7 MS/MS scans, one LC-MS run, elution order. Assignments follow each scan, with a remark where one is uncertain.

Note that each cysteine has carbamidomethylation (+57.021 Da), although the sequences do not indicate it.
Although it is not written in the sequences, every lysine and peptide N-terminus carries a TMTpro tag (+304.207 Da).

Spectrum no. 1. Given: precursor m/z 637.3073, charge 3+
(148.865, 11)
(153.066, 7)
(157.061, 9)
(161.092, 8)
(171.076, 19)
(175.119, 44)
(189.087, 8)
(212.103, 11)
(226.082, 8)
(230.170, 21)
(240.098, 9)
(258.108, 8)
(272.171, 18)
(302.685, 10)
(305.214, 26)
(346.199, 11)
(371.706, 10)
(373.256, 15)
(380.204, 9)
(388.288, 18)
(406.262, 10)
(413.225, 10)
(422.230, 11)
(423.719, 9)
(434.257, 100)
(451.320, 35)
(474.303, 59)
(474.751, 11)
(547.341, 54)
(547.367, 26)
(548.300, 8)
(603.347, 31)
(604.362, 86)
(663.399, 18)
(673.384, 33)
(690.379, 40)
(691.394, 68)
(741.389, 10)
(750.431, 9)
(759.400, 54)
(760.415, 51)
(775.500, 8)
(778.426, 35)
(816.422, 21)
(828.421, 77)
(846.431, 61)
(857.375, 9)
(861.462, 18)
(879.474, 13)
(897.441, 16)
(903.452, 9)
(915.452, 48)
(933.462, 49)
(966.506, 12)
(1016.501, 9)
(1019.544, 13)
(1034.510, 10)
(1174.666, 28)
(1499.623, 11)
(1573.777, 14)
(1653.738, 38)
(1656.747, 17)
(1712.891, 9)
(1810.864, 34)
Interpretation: EIGSSTSSS(+79.97)SETVVR
Assignment confidence: 0.95
What each peak is:
(148.865, 11) [?]
(153.066, 7) [?]
(157.061, 9) [?]
(161.092, 8) [internal ST-CO]
(171.076, 19) [internal ST-H2O]
(175.119, 44) [y1]
(189.087, 8) [internal ST]
(212.103, 11) [?]
(226.082, 8) [?]
(230.170, 21) [?]
(240.098, 9) [?]
(258.108, 8) [?]
(272.171, 18) [?]
(302.685, 10) [?]
(305.214, 26) [intact tag]
(346.199, 11) [?]
(371.706, 10) [?]
(373.256, 15) [y3]
(380.204, 9) [y7-H3PO4 2+]
(388.288, 18) [?]
(406.262, 10) [a1]
(413.225, 10) [?]
(422.230, 11) [?]
(423.719, 9) [y8-H3PO4 2+]
(434.257, 100) [b1]
(451.320, 35) [?]
(474.303, 59) [y4]
(474.751, 11) [?]
(547.341, 54) [b2]
(547.367, 26) [?]
(548.300, 8) [?]
(603.347, 31) [y5]
(604.362, 86) [b3]
(663.399, 18) [a4]
(673.384, 33) [b4-H2O]
(690.379, 40) [y6]
(691.394, 68) [b4]
(741.389, 10) [?]
(750.431, 9) [a5]
(759.400, 54) [y7-H3PO4]
(760.415, 51) [b5-H2O]
(775.500, 8) [?]
(778.426, 35) [b5]
(816.422, 21) [?]
(828.421, 77) [?]
(846.431, 61) [y8-H3PO4]
(857.375, 9) [y7]
(861.462, 18) [b6-H2O]
(879.474, 13) [b6]
(897.441, 16) [?]
(903.452, 9) [?]
(915.452, 48) [?]
(933.462, 49) [y9-H3PO4]
(966.506, 12) [b7]
(1016.501, 9) [?]
(1019.544, 13) [?]
(1034.510, 10) [y10-H3PO4]
(1174.666, 28) [?]
(1499.623, 11) [?]
(1573.777, 14) [?]
(1653.738, 38) [?]
(1656.747, 17) [?]
(1712.891, 9) [?]
(1810.864, 34) [?]

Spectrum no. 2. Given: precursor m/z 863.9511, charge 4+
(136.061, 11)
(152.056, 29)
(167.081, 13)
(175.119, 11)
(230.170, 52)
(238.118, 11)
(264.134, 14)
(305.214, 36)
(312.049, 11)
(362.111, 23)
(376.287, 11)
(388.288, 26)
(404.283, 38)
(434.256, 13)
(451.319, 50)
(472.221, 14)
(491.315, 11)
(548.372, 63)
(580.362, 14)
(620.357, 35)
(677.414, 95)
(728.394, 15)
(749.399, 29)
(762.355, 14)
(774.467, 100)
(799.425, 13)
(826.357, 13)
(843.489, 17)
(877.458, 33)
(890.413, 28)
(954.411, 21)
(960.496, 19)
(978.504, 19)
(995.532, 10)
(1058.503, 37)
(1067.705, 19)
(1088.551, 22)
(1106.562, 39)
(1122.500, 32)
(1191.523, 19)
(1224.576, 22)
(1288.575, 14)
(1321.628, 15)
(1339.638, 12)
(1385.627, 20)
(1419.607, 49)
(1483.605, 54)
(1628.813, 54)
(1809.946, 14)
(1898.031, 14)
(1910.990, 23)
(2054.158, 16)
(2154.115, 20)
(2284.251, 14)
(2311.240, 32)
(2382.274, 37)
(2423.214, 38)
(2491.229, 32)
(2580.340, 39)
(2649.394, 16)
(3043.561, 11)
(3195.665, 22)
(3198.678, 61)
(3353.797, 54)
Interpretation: EKTPSPKEEDEEAES(+79.97)PPEK
Assignment confidence: 0.80
Alternative assignments: EKTPS(+79.97)PKEEDEEAESPPEK - 0.05; other - 0.15
What each peak is for the first candidate:
(136.061, 11) [?]
(152.056, 29) [?]
(167.081, 13) [?]
(175.119, 11) [?]
(230.170, 52) [?]
(238.118, 11) [?]
(264.134, 14) [?]
(305.214, 36) [intact tag]
(312.049, 11) [?]
(362.111, 23) [?]
(376.287, 11) [?]
(388.288, 26) [?]
(404.283, 38) [?]
(434.256, 13) [b1]
(451.319, 50) [y1]
(472.221, 14) [?]
(491.315, 11) [?]
(548.372, 63) [?]
(580.362, 14) [y2]
(620.357, 35) [?]
(677.414, 95) [y3]
(728.394, 15) [?]
(749.399, 29) [?]
(762.355, 14) [?]
(774.467, 100) [y4]
(799.425, 13) [?]
(826.357, 13) [?]
(843.489, 17) [y5-H3PO4]
(877.458, 33) [?]
(890.413, 28) [?]
(954.411, 21) [?]
(960.496, 19) [?]
(978.504, 19) [?]
(995.532, 10) [?]
(1058.503, 37) [?]
(1067.705, 19) [?]
(1088.551, 22) [?]
(1106.562, 39) [?]
(1122.500, 32) [?]
(1191.523, 19) [?]
(1224.576, 22) [?]
(1288.575, 14) [?]
(1321.628, 15) [?]
(1339.638, 12) [?]
(1385.627, 20) [?]
(1419.607, 49) [?]
(1483.605, 54) [?]
(1628.813, 54) [?]
(1809.946, 14) [?]
(1898.031, 14) [?]
(1910.990, 23) [?]
(2054.158, 16) [b10]
(2154.115, 20) [?]
(2284.251, 14) [?]
(2311.240, 32) [?]
(2382.274, 37) [?]
(2423.214, 38) [?]
(2491.229, 32) [?]
(2580.340, 39) [?]
(2649.394, 16) [?]
(3043.561, 11) [?]
(3195.665, 22) [?]
(3198.678, 61) [?]
(3353.797, 54) [?]

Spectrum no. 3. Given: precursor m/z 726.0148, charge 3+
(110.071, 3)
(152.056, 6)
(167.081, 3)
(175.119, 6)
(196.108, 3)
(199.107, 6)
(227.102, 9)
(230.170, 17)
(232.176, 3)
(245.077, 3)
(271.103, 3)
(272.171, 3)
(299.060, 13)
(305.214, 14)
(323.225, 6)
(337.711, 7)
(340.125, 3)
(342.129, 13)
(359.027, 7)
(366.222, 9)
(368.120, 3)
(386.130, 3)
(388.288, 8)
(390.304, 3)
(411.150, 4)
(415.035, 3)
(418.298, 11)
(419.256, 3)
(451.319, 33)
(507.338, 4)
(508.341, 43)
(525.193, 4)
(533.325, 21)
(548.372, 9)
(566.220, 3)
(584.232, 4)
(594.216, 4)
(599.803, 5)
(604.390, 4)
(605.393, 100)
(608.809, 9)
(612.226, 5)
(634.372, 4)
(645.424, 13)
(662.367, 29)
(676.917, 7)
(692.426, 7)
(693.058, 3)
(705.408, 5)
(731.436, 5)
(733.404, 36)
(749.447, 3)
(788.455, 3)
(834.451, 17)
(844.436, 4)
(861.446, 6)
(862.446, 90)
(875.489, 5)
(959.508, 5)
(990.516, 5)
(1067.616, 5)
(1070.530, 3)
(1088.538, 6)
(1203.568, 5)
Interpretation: LDEAEPEDS(+79.97)GGSPGK
Assignment confidence: 0.55
Alternative assignments: LDEAEPEDSGGS(+79.97)PGK - 0.40
What each peak is for the first candidate:
(110.071, 3) [?]
(152.056, 6) [?]
(167.081, 3) [?]
(175.119, 6) [?]
(196.108, 3) [?]
(199.107, 6) [internal EP-CO]
(227.102, 9) [internal EP]
(230.170, 17) [?]
(232.176, 3) [?]
(245.077, 3) [internal DE]
(271.103, 3) [?]
(272.171, 3) [?]
(299.060, 13) [?]
(305.214, 14) [intact tag]
(323.225, 6) [?]
(337.711, 7) [y4-H2O 2+]
(340.125, 3) [?]
(342.129, 13) [internal PED]
(359.027, 7) [?]
(366.222, 9) [y5-H2O 2+]
(368.120, 3) [?]
(386.130, 3) [?]
(388.288, 8) [?]
(390.304, 3) [a1]
(411.150, 4) [?]
(415.035, 3) [?]
(418.298, 11) [b1]
(419.256, 3) [?]
(451.319, 33) [y1]
(507.338, 4) [?]
(508.341, 43) [y2]
(525.193, 4) [?]
(533.325, 21) [b2]
(548.372, 9) [?]
(566.220, 3) [?]
(584.232, 4) [?]
(594.216, 4) [?]
(599.803, 5) [?]
(604.390, 4) [?]
(605.393, 100) [y3]
(608.809, 9) [y10-H3PO4 2+]
(612.226, 5) [?]
(634.372, 4) [a3]
(645.424, 13) [?]
(662.367, 29) [b3]
(676.917, 7) [?]
(692.426, 7) [y4]
(693.058, 3) [?]
(705.408, 5) [a4]
(731.436, 5) [y5-H2O]
(733.404, 36) [b4]
(749.447, 3) [y5]
(788.455, 3) [y6-H2O]
(834.451, 17) [a5]
(844.436, 4) [b5-H2O]
(861.446, 6) [?]
(862.446, 90) [b5]
(875.489, 5) [y7-H3PO4]
(959.508, 5) [b6]
(990.516, 5) [y8-H3PO4]
(1067.616, 5) [?]
(1070.530, 3) [b7-H2O]
(1088.538, 6) [b7]
(1203.568, 5) [b8]

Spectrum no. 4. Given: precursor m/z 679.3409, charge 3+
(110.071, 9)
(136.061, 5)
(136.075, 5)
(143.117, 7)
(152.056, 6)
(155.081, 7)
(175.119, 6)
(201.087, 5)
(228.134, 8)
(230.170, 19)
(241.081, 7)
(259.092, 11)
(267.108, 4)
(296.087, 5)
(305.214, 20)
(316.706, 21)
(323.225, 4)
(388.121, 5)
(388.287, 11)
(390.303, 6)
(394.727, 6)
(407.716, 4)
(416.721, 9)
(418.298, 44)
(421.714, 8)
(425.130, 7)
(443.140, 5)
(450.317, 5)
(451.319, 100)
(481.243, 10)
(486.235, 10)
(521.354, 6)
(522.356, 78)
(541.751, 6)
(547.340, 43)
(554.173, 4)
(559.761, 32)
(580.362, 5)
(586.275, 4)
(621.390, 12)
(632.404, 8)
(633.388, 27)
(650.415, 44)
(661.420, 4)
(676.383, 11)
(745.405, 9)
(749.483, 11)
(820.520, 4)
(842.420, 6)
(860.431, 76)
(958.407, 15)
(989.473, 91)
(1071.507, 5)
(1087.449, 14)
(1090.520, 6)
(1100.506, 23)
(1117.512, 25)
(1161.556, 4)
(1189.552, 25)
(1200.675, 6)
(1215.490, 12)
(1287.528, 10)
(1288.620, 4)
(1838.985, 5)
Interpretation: IEES(+79.97)DEEAVQAK
Assignment confidence: 0.99
What each peak is:
(110.071, 9) [?]
(136.061, 5) [?]
(136.075, 5) [?]
(143.117, 7) [?]
(152.056, 6) [?]
(155.081, 7) [?]
(175.119, 6) [?]
(201.087, 5) [internal EA]
(228.134, 8) [internal VQ]
(230.170, 19) [?]
(241.081, 7) [internal EE-H2O]
(259.092, 11) [internal EE]
(267.108, 4) [?]
(296.087, 5) [?]
(305.214, 20) [intact tag]
(316.706, 21) [?]
(323.225, 4) [?]
(388.121, 5) [?]
(388.287, 11) [?]
(390.303, 6) [a1]
(394.727, 6) [?]
(407.716, 4) [?]
(416.721, 9) [?]
(418.298, 44) [b1]
(421.714, 8) [?]
(425.130, 7) [?]
(443.140, 5) [?]
(450.317, 5) [?]
(451.319, 100) [y1]
(481.243, 10) [?]
(486.235, 10) [?]
(521.354, 6) [?]
(522.356, 78) [y2]
(541.751, 6) [?]
(547.340, 43) [b2]
(554.173, 4) [?]
(559.761, 32) [?]
(580.362, 5) [?]
(586.275, 4) [?]
(621.390, 12) [?]
(632.404, 8) [y3-H2O]
(633.388, 27) [y3-NH3]
(650.415, 44) [y3]
(661.420, 4) [?]
(676.383, 11) [b3]
(745.405, 9) [b4-H3PO4]
(749.483, 11) [y4]
(820.520, 4) [y5]
(842.420, 6) [?]
(860.431, 76) [b5-H3PO4]
(958.407, 15) [b5]
(989.473, 91) [b6-H3PO4]
(1071.507, 5) [?]
(1087.449, 14) [b6]
(1090.520, 6) [?]
(1100.506, 23) [?]
(1117.512, 25) [?]
(1161.556, 4) [?]
(1189.552, 25) [b8-H3PO4]
(1200.675, 6) [?]
(1215.490, 12) [?]
(1287.528, 10) [b8]
(1288.620, 4) [b9-H3PO4]
(1838.985, 5) [?]

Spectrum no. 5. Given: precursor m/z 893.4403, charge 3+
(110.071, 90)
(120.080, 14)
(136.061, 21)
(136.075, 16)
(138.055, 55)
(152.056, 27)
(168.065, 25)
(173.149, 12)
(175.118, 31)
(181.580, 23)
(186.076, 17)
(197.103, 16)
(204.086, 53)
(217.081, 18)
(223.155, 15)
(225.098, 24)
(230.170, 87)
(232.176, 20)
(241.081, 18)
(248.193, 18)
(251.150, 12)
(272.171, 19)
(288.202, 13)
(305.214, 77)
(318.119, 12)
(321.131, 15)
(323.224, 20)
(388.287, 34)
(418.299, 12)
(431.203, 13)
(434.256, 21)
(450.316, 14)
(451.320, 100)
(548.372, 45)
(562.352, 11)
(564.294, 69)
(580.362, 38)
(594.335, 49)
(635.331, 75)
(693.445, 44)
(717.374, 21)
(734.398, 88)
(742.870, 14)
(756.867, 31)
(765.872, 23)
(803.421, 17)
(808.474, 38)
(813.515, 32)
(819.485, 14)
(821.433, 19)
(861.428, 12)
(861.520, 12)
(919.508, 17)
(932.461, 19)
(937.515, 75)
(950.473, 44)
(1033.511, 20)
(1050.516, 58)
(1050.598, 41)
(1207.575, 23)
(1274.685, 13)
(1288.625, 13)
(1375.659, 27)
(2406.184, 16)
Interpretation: GSDAVSETSS(+79.97)VSHIEDLEK
Assignment confidence: 0.40
Alternative assignments: GSDAVSETS(+79.97)SVSHIEDLEK - 0.40; GSDAVSET(+79.97)SSVSHIEDLEK - 0.10
What each peak is for the first candidate:
(110.071, 90) [immonium H]
(120.080, 14) [?]
(136.061, 21) [?]
(136.075, 16) [?]
(138.055, 55) [?]
(152.056, 27) [?]
(168.065, 25) [?]
(173.149, 12) [?]
(175.118, 31) [?]
(181.580, 23) [?]
(186.076, 17) [?]
(197.103, 16) [internal SH-CO]
(204.086, 53) [?]
(217.081, 18) [internal SE]
(223.155, 15) [internal HI-CO]
(225.098, 24) [internal SH]
(230.170, 87) [?]
(232.176, 20) [?]
(241.081, 18) [?]
(248.193, 18) [?]
(251.150, 12) [internal HI]
(272.171, 19) [?]
(288.202, 13) [?]
(305.214, 77) [intact tag]
(318.119, 12) [?]
(321.131, 15) [?]
(323.224, 20) [?]
(388.287, 34) [?]
(418.299, 12) [?]
(431.203, 13) [?]
(434.256, 21) [?]
(450.316, 14) [?]
(451.320, 100) [y1]
(548.372, 45) [?]
(562.352, 11) [y2-H2O]
(564.294, 69) [b3]
(580.362, 38) [y2]
(594.335, 49) [y7 2+]
(635.331, 75) [b4]
(693.445, 44) [y3]
(717.374, 21) [?]
(734.398, 88) [b5]
(742.870, 14) [?]
(756.867, 31) [?]
(765.872, 23) [b13-H3PO4 2+]
(803.421, 17) [b6-H2O]
(808.474, 38) [y4]
(813.515, 32) [?]
(819.485, 14) [?]
(821.433, 19) [b6]
(861.428, 12) [?]
(861.520, 12) [?]
(919.508, 17) [y5-H2O]
(932.461, 19) [b7-H2O]
(937.515, 75) [y5]
(950.473, 44) [b7]
(1033.511, 20) [b8-H2O]
(1050.516, 58) [?]
(1050.598, 41) [y6]
(1207.575, 23) [b10-H3PO4]
(1274.685, 13) [y8]
(1288.625, 13) [?]
(1375.659, 27) [?]
(2406.184, 16) [?]

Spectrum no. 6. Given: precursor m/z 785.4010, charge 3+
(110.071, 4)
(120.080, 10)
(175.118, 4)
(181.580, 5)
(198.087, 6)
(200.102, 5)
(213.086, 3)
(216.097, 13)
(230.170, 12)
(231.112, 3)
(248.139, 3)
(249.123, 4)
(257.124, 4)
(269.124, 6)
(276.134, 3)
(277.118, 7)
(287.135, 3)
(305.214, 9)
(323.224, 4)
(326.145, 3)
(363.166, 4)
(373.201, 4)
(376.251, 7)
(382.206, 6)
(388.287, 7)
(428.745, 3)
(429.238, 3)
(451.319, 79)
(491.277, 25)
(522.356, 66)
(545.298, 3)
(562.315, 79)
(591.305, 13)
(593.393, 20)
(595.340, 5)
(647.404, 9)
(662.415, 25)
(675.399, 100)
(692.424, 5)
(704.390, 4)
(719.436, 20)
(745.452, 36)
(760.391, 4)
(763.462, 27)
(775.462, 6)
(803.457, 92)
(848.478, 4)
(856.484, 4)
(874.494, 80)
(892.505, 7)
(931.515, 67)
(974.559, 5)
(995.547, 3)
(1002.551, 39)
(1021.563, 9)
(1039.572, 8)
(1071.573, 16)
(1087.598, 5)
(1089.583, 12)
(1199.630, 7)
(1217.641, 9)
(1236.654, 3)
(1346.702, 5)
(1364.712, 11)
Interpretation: ADALQAGASQFETS(+79.97)AAK
Assignment confidence: 0.99
What each peak is:
(110.071, 4) [?]
(120.080, 10) [immonium F]
(175.118, 4) [?]
(181.580, 5) [?]
(198.087, 6) [internal SQ-H2O]
(200.102, 5) [internal QA]
(213.086, 3) [?]
(216.097, 13) [internal SQ]
(230.170, 12) [?]
(231.112, 3) [?]
(248.139, 3) [internal QF-CO]
(249.123, 4) [internal FE-CO]
(257.124, 4) [internal QAG]
(269.124, 6) [internal ASQ-H2O]
(276.134, 3) [internal QF]
(277.118, 7) [internal FE]
(287.135, 3) [internal ASQ]
(305.214, 9) [intact tag]
(323.224, 4) [?]
(326.145, 3) [?]
(363.166, 4) [internal SQF]
(373.201, 4) [?]
(376.251, 7) [b1]
(382.206, 6) [?]
(388.287, 7) [?]
(428.745, 3) [?]
(429.238, 3) [?]
(451.319, 79) [y1]
(491.277, 25) [b2]
(522.356, 66) [y2]
(545.298, 3) [?]
(562.315, 79) [b3]
(591.305, 13) [?]
(593.393, 20) [y3]
(595.340, 5) [?]
(647.404, 9) [a4]
(662.415, 25) [y4-H3PO4]
(675.399, 100) [b4]
(692.424, 5) [?]
(704.390, 4) [?]
(719.436, 20) [?]
(745.452, 36) [?]
(760.391, 4) [y4]
(763.462, 27) [y5-H3PO4]
(775.462, 6) [a5]
(803.457, 92) [b5]
(848.478, 4) [?]
(856.484, 4) [b6-H2O]
(874.494, 80) [b6]
(892.505, 7) [y6-H3PO4]
(931.515, 67) [b7]
(974.559, 5) [a8]
(995.547, 3) [?]
(1002.551, 39) [b8]
(1021.563, 9) [?]
(1039.572, 8) [y7-H3PO4]
(1071.573, 16) [b9-H2O]
(1087.598, 5) [?]
(1089.583, 12) [b9]
(1199.630, 7) [b10-H2O]
(1217.641, 9) [b10]
(1236.654, 3) [?]
(1346.702, 5) [b11-H2O]
(1364.712, 11) [b11]

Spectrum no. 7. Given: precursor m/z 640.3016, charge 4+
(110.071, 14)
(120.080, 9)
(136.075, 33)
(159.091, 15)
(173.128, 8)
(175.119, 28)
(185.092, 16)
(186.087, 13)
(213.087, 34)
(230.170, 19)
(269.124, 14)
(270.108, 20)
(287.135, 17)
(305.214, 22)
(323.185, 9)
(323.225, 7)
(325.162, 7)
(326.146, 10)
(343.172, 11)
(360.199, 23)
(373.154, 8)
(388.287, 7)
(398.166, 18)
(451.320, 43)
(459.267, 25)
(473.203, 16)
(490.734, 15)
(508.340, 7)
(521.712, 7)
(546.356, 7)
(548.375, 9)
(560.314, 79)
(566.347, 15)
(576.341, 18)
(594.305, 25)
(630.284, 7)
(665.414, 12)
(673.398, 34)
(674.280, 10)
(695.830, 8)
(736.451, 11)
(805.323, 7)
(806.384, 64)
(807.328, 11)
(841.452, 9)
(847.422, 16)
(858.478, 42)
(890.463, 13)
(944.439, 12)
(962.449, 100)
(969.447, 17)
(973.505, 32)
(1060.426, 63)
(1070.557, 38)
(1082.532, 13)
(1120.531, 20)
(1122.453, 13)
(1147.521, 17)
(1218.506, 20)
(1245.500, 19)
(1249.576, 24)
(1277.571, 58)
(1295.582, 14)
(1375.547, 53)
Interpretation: RDS(+79.97)SDDWEIPDGQITVGQR
Assignment confidence: 0.90
Alternative assignments: RDSS(+79.97)DDWEIPDGQITVGQR - 0.05
What each peak is for the first candidate:
(110.071, 14) [?]
(120.080, 9) [?]
(136.075, 33) [?]
(159.091, 15) [immonium W]
(173.128, 8) [?]
(175.119, 28) [y1]
(185.092, 16) [internal PD-CO]
(186.087, 13) [internal GQ]
(213.087, 34) [internal PD]
(230.170, 19) [?]
(269.124, 14) [?]
(270.108, 20) [internal PDG]
(287.135, 17) [?]
(305.214, 22) [intact tag]
(323.185, 9) [b3-H3PO4 2+]
(323.225, 7) [?]
(325.162, 7) [?]
(326.146, 10) [?]
(343.172, 11) [y3-NH3]
(360.199, 23) [y3]
(373.154, 8) [?]
(388.287, 7) [?]
(398.166, 18) [internal PDGQ]
(451.320, 43) [?]
(459.267, 25) [y4]
(473.203, 16) [b5 2+]
(490.734, 15) [?]
(508.340, 7) [?]
(521.712, 7) [b6-H2O 2+]
(546.356, 7) [?]
(548.375, 9) [?]
(560.314, 79) [y5]
(566.347, 15) [?]
(576.341, 18) [b2]
(594.305, 25) [?]
(630.284, 7) [?]
(665.414, 12) [?]
(673.398, 34) [y6]
(674.280, 10) [?]
(695.830, 8) [b9-H3PO4 2+]
(736.451, 11) [?]
(805.323, 7) [?]
(806.384, 64) [?]
(807.328, 11) [?]
(841.452, 9) [y8-NH3]
(847.422, 16) [b5-H3PO4]
(858.478, 42) [y8]
(890.463, 13) [?]
(944.439, 12) [?]
(962.449, 100) [b6-H3PO4]
(969.447, 17) [?]
(973.505, 32) [y9]
(1060.426, 63) [b6]
(1070.557, 38) [y10]
(1082.532, 13) [?]
(1120.531, 20) [?]
(1122.453, 13) [?]
(1147.521, 17) [?]
(1218.506, 20) [?]
(1245.500, 19) [?]
(1249.576, 24) [?]
(1277.571, 58) [b8-H3PO4]
(1295.582, 14) [?]
(1375.547, 53) [b8]

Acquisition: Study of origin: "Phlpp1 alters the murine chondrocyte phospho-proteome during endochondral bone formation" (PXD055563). Species: Mus musculus. Sample conditions: material: chondrocytes; extract: phosphopeptide enriched (Fe-NTA); fraction: 08. The sample was digested using trypsin. Spectra were acquired on Orbitrap Fusion Lumos.